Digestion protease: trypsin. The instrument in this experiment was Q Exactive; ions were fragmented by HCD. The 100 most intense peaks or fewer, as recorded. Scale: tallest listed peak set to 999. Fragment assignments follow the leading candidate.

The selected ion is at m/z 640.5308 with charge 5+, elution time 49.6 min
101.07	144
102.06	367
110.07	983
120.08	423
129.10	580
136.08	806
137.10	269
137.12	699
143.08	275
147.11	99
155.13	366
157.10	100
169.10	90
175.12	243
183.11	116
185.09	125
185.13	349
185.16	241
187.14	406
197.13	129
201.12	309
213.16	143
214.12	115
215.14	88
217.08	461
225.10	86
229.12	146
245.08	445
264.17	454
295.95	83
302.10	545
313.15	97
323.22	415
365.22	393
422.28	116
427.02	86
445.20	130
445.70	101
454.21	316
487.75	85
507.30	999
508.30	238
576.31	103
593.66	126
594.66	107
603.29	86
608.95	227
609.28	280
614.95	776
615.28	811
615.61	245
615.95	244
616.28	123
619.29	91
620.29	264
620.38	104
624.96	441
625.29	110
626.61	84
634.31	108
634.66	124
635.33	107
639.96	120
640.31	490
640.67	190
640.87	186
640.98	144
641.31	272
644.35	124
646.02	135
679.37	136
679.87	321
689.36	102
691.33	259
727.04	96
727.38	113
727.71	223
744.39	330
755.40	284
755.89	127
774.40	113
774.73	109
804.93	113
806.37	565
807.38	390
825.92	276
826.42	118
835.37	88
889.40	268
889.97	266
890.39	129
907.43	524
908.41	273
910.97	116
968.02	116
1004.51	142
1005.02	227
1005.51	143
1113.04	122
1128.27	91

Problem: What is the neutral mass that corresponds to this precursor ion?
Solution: 3197.618 Da, the result of (m/z minus 1.00728) times 5.

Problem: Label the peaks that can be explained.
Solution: [(155.13, "y1"), (323.22, "y3"), (507.30, "y5"), (620.38, "y6"), (755.40, "y14++"), (804.93, "y15++"), (889.97, "y17++"), (593.66, "y17+++"), (968.02, "y19++"), (727.04, "y21+++"), (264.17, "b2"), (365.22, "b3"), (183.11, "b3++"), (576.31, "b5"), (691.33, "b6"), (806.37, "b7"), (907.43, "b8"), (454.21, "b8++"), (137.12, "y1-H2O"), (889.40, "b8-H2O"), (890.39, "b8-NH3"), (445.20, "b8-H2O++"), (214.12, "internal GVG"), (302.10, "internal DEG"), (313.15, "internal TPN"), (102.06, "immonium E"), (110.07, "immonium H"), (445.70, "b8-H2O++ 13C"), (508.30, "y5 13C"), (727.38, "y21+++ 13C"), (727.71, "y21+++ 13C2"), (755.89, "y14++ 13C"), (807.38, "b7 13C")]

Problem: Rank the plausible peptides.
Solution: R[Label:13C(6)15N(4)]PTPNDDTLDEGVGLVHSNIATEHIPSPAK[Label:13C(6)15N(2)]
Probability correct: 99%
Competing matches: -

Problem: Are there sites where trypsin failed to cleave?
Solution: No missed cleavages.